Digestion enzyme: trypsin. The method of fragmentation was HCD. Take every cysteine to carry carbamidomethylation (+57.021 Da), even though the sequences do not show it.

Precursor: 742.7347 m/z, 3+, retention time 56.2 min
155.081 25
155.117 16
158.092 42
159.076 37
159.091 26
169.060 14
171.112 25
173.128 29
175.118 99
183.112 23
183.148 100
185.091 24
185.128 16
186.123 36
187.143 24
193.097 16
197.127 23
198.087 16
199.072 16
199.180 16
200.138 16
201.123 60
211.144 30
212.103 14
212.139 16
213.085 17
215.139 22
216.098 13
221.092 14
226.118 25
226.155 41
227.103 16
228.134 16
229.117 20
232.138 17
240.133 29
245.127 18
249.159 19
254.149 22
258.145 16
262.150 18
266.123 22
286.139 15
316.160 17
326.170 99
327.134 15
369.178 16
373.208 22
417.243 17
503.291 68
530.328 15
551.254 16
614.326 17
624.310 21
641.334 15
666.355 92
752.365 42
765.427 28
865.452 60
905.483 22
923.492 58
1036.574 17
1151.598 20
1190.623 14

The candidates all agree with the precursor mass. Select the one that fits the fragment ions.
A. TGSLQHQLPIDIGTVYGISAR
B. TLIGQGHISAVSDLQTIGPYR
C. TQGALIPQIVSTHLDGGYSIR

A, which is TGSLQHQLPIDIGTVYGISAR. Matched b and y ions: 12 for A, 2 for B and 1 for C.

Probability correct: 99%
Fragment assignments:
158.092,y1-NH3
159.076,b2
175.118,y1
240.133,internal-GSL-H2O
258.145,internal-GSL
286.139,internal-DIG
316.160,y3-NH3
326.170,internal-PID
503.291,y5
624.310,b6
666.355,y6
752.365,b7
765.427,y7
865.452,b8
905.483,y9-H2O
923.492,y9
1036.574,y10
1151.598,y11
1190.623,b11